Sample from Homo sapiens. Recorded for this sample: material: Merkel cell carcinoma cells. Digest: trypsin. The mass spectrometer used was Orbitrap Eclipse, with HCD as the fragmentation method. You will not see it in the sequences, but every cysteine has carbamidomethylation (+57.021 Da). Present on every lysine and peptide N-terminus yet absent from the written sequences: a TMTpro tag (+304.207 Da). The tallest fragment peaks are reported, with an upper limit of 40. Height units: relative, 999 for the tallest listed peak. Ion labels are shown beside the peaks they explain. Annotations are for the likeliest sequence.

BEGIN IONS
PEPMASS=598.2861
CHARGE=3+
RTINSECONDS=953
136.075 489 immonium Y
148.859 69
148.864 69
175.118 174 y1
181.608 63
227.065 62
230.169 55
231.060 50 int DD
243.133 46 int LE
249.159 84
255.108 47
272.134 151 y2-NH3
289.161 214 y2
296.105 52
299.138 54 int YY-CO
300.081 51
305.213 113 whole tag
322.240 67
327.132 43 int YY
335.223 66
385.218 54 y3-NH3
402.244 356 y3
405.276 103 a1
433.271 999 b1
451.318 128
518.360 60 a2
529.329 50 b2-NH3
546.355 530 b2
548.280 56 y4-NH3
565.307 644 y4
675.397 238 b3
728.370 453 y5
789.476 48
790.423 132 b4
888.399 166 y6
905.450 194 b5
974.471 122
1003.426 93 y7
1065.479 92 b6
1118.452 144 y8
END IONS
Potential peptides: {"QLEDDCYYINR": "almost certain, 99%"}
Modified residues: only the fixed ones
Formula: C71[13C]7H118N18[15N]2O26S
Intensity explained: 85%
Bond coverage: 10 of 10